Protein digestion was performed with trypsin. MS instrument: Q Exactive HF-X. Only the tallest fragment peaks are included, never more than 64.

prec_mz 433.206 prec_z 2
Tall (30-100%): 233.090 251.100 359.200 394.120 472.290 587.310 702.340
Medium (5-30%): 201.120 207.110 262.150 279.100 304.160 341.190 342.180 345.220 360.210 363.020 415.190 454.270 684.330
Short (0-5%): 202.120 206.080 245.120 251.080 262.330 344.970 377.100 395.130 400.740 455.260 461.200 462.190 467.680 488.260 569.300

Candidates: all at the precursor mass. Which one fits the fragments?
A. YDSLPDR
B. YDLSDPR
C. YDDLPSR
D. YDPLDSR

C = YDDLPSR.

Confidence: confident, 99%
Labelled peaks: 245.120 y2-NH3, 251.100 a2, 262.150 y2, 279.100 b2, 341.190 y3-H2O, 342.180 y3-NH3, 359.200 y3, 394.120 b3, 454.270 y4-H2O, 455.260 y4-NH3, 472.290 y4, 569.300 y5-H2O, 587.310 y5, 684.330 y6-H2O, 702.340 y6